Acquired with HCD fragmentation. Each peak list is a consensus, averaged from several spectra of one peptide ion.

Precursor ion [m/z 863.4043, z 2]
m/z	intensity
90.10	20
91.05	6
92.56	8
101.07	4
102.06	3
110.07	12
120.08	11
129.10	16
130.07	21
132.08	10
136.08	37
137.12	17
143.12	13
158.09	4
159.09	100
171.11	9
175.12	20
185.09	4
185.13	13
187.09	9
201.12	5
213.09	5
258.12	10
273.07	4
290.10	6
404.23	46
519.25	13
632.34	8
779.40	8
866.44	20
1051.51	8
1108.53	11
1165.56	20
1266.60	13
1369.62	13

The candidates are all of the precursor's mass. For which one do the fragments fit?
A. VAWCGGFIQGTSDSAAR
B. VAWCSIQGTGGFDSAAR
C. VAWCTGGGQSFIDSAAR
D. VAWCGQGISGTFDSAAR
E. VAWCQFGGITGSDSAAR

C
Looking at matched b and y ions, we get 6 for A, 6 for B, 12 for C, 6 for D and 6 for E.

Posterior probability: 99%
Ions assigned:
* 101.07 = imm. Q
* 120.08 = imm. F
* 143.12 = a(2)
* 158.09 = y(1)-NH3
* 159.09 = imm. W
* 171.11 = b(2)
* 175.12 = y(1)
* 258.12 = int AW
* 290.10 = int WC
* 404.23 = y(4)
* 519.25 = y(5)
* 632.34 = y(6)
* 779.40 = y(7)
* 866.44 = y(8)
* 1051.51 = y(10)
* 1108.53 = y(11)
* 1165.56 = y(12)
* 1266.60 = y(13)
* 1369.62 = y(14)